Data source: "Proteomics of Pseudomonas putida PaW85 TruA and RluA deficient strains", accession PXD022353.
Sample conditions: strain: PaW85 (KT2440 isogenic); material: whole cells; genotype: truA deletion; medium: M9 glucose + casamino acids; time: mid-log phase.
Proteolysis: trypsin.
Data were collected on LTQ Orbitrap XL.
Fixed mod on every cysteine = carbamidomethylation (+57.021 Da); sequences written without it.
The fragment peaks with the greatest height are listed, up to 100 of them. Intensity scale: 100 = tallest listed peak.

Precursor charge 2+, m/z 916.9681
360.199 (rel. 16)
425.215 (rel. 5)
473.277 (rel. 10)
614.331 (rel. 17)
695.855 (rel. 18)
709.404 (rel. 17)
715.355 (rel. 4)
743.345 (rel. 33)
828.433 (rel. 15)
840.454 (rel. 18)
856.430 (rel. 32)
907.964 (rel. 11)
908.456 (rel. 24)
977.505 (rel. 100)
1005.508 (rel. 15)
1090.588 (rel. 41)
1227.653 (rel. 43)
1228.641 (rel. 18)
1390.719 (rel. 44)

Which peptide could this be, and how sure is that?
GGQTVYHIHMHVLGQR
Estimated confidence: 99%

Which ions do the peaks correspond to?
977.505 = y8, 1390.719 = y11, 1227.653 = y10, 1090.588 = y9, 743.345 = b7, 856.430 = b8, 908.456 = prec-NH3^2+, 695.855 = y11^2+, 840.454 = y7, 614.331 = y10^2+, 709.404 = y6, 360.199 = y3, 828.433 = a8, 907.964 = prec-H2O^2+, 473.277 = y4, 425.215 = b5-H2O, 715.355 = a7

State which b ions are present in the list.
b7 and b8.

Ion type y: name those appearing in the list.
y3, y4, y6, y7, y8, y9, y10 and y11.

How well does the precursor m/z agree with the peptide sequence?
With a calculated m/z of 916.9705, the error comes to -2.6 ppm.

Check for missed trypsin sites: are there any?
No.